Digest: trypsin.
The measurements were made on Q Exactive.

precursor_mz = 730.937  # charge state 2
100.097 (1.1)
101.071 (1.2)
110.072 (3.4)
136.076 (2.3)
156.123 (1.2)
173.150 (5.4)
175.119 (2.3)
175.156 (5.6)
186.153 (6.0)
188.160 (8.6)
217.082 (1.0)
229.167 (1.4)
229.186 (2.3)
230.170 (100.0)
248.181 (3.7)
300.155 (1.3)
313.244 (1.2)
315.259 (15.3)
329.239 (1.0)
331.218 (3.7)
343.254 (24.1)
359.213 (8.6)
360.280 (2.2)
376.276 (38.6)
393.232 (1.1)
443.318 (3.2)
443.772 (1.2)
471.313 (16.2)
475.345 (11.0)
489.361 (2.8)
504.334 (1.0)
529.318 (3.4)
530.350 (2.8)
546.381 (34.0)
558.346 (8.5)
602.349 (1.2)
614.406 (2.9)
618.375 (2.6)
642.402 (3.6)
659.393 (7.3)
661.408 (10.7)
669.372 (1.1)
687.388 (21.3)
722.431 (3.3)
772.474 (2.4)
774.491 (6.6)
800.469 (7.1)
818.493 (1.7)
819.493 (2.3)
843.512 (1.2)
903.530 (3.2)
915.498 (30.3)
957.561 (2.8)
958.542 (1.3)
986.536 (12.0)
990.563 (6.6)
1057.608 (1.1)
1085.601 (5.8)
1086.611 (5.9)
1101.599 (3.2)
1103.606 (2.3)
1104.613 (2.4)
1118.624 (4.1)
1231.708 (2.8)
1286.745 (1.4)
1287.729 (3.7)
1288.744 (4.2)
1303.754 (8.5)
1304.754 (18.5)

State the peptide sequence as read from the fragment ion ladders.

The precursor m/z of 730.937 at charge 2+ translates to a neutral mass of 1459.859 Da.

Take water plus a proton (19.018) as the start and read the y series from the C-terminus:
y1 376.276: +357.258 = K(+229.16)
y2 475.345: +99.069 = V
y3 546.381: +71.036 = A
y4 661.408: +115.027 = D
y5 774.491: +113.083 = L/I
y6 903.530: +129.039 = E
y7 990.563: +87.033 = S
y8 1118.624: +128.061 = Q
Last y ion to whole peptide (MH+): 342.24 = L/I with the terminal +229.16

Starting from a proton (1.007), the b series reads from the N-terminus:
b1 343.254: +342.247 = L/I with the terminal +229.16
b2 471.313: +128.059 = Q
b3 558.346: +87.033 = S
b4 687.388: +129.042 = E
b5 800.469: +113.081 = L/I
b6 915.498: +115.029 = D
b7 986.536: +71.038 = A
b8 1085.601: +99.065 = V
MH+ minus water minus the last b ion: 357.26 = K(+229.16)

The assignment is [TMT6plex]-LQSEIDAVK[TMT6plex], and calculation gives its mass as 1459.865 Da. Note that the steps do not separate L from I.

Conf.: 99%
Peaks accounted for:
- 101.07: imm(Q)
- 217.08: internal SE
- 230.17: tag ion
- 300.16: internal IDA
- 315.26: a1
- 343.25: b1
- 376.28: y1
- 443.32: a2
- 471.31: b2
- 475.35: y2
- 530.35: a3
- 546.38: y3
- 558.35: b3
- 659.39: a4
- 661.41: y4
- 669.37: b4-H2O
- 687.39: b4
- 722.43: p-NH3(2+)
- 772.47: a5
- 774.49: y5
- 800.47: b5
- 903.53: y6
- 915.50: b6
- 958.54: a7
- 986.54: b7
- 990.56: y7
- 1057.61: a8
- 1085.60: b8
- 1086.61: b8 13C
- 1101.60: y8-NH3
- 1118.62: y8